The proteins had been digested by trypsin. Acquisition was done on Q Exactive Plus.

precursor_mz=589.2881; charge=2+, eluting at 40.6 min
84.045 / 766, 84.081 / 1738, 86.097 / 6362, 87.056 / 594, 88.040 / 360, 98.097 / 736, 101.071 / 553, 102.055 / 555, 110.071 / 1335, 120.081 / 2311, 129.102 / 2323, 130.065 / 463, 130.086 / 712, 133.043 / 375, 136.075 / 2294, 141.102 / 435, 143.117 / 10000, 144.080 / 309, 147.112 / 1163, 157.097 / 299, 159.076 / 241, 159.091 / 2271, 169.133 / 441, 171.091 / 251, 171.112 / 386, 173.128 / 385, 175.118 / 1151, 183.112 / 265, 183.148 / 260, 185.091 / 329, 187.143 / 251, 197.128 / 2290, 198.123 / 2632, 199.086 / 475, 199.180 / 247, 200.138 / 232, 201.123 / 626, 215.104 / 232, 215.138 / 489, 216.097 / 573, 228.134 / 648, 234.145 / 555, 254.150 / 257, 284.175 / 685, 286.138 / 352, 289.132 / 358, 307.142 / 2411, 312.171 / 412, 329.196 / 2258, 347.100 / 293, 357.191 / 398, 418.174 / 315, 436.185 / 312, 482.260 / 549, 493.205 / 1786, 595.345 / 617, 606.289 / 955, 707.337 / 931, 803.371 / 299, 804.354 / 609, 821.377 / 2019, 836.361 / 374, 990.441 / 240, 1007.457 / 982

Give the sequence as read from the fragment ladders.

Neutral precursor mass: 1176.562 Da, from m/z 589.2881 at charge 2+.

y series from the C-terminal end, starting value H2O + H+ (19.018):
y1 147.112: +128.094 = K
y2 307.142: +160.030 = C(+57.02)
y3 436.185: +129.043 = E
y4 493.205: +57.020 = G
y5 606.289: +113.084 = L/I
y6 707.337: +101.048 = T
y7 821.377: +114.040 = N
y8 1007.457: +186.080 = W
Step from the last y ion to MH+: 170.11 = L/I with the terminal +57.02

From the N-terminus, the b series, with one proton (1.007) as its origin:
b1 171.112: +170.105 = L/I with the terminal +57.02
b2 357.191: +186.079 = W

The assignment is (+57.02)-LWNTLGEC(+57.02)K, and calculation gives its mass as 1176.560 Da. The masses do not tell L from I, so that choice is not read from the ladders.

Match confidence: highly likely
Assigned peaks:
mz,ion
147.112,y(1)
307.142,y(2)
436.185,y(3)
493.205,y(4)
606.289,y(5)
707.337,y(6)
821.377,y(7)
1007.457,y(8)
171.112,b(1)
357.191,b(2)
129.102,y(1)-H2O
130.086,y(1)-NH3
289.132,y(2)-H2O
418.174,y(3)-H2O
803.371,y(7)-H2O
804.354,y(7)-NH3
143.117,a(1)
329.196,a(2)
187.143,TL-CO internal
197.128,TL-H2O internal
215.138,TL internal
216.097,NT internal
347.100,GEC(+57.02) internal
84.045,imm. E-H2O
84.081,imm. K-NH3
86.097,imm. L/I
87.056,imm. N
102.055,imm. E
133.043,imm. C(cam)
159.091,imm. W